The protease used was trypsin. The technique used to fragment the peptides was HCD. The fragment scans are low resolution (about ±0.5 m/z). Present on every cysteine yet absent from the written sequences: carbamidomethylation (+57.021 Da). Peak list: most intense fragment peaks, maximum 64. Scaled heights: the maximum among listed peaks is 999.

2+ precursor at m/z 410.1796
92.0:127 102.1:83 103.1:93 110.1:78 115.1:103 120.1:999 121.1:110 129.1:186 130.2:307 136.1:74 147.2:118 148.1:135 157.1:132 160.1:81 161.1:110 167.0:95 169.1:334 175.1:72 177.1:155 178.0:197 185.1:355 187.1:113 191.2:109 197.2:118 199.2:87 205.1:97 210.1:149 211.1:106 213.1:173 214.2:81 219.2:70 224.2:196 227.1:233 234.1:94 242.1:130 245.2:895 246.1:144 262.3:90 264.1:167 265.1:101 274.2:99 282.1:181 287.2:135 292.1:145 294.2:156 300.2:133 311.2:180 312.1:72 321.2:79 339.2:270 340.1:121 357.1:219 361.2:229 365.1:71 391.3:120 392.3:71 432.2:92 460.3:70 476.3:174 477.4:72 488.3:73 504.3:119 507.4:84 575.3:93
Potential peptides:
- DPSGFAPE (0.99)
Modifications: none
Precursor mass error: -0.0 ppm
Backbone bonds with an ion: 6 of 7
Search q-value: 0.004
Order not fixed by the main ion series: D1-P2
Interpreted peaks: y1 = 148.1; y2 = 245.2; b2 = 213.1; b3 = 300.2; b4 = 357.1; b5 = 504.3; b6 = 575.3; y2-H2O = 227.1; b3-H2O = 282.1; b4-H2O = 339.2; a2 = 185.1; imm(F) = 120.1